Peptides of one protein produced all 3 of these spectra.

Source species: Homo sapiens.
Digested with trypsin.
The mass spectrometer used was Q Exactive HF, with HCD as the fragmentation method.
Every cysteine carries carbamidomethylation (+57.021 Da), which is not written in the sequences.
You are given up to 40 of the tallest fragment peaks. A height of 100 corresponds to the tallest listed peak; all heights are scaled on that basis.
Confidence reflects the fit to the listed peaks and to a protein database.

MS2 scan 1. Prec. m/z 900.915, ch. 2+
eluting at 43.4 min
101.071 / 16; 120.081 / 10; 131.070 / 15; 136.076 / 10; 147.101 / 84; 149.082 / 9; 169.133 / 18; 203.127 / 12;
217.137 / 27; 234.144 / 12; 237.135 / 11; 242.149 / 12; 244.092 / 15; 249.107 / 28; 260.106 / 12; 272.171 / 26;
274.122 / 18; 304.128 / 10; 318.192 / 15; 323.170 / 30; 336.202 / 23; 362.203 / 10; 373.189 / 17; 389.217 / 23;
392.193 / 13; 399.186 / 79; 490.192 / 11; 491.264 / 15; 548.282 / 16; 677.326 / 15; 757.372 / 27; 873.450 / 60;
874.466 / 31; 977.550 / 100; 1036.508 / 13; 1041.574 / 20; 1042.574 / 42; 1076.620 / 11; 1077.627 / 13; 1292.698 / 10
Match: IMQDYNYPVEWQSK
Posterior probability: 99%
Alternatives: n/a
Identified fragments: 101.071: Q immonium, 136.076: Y immonium, 217.137: a(2), 234.144: y(2), 362.203: y(3), 373.189: b(3), 548.282: y(4), 677.326: y(5), 873.450: y(7), 1036.508: y(8)

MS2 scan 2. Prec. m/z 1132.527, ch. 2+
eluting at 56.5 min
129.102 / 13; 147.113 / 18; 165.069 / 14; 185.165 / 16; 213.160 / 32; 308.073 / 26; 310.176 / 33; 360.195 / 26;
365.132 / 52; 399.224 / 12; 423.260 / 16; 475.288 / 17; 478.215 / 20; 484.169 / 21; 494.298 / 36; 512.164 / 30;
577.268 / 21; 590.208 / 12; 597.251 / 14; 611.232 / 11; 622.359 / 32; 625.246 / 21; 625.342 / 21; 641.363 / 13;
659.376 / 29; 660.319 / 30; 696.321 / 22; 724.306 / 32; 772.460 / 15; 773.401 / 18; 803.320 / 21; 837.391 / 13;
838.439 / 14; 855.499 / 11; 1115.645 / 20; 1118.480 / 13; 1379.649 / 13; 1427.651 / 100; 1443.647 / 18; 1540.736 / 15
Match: VLM[Oxidation]CGFLPFDDDNVMALYK
Posterior probability: 99%
Alternatives: n/a
Identified fragments: 129.102: y(1)-H2O, 147.113: y(1), 185.165: a(2), 213.160: b(2), 308.073: internal-M[Oxidation]C, 310.176: y(2), 360.195: b(3), 423.260: y(3), 478.215: internal-CGFL, 494.298: y(4), 512.164: internal-M[Oxidation]CGF, 590.208: internal-PFDDD, 625.342: y(5), 660.319: b(6)-CH4SO, 773.401: b(7)-CH4SO, 1427.651: y(12), 1540.736: y(13)

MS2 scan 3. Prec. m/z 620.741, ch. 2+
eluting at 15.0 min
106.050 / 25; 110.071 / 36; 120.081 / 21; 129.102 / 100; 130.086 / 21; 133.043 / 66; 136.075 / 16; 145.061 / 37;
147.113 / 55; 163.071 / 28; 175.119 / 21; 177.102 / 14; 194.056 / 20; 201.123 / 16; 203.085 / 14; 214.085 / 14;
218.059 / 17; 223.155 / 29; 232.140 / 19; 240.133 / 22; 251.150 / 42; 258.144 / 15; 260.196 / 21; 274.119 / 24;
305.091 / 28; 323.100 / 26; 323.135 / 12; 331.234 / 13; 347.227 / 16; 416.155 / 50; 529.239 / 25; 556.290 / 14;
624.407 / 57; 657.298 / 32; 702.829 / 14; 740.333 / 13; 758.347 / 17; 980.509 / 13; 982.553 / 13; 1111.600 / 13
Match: DYHLQTCCGS
Posterior probability: 99%
Alternatives: n/a
Identified fragments: 106.050: y(1), 110.071: H immonium, 133.043: C(cam) immonium, 136.075: Y immonium, 145.061: y(2)-H2O, 163.071: y(2), 305.091: y(3)-H2O, 323.100: y(3), 416.155: b(3), 529.239: b(4), 657.298: b(5), 740.333: b(6)-H2O, 758.347: b(6)

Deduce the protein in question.
Maternal embryonic leucine zipper kinase (MELK, Q14680).

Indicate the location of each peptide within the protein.
DYHLQTCCGS (162-171), VLMCGFLPFDDDNVMALYK (201-219), IMQDYNYPVEWQSK (263-276).

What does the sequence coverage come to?
The peptides cover 43 of the 651 residues, i.e. 7%.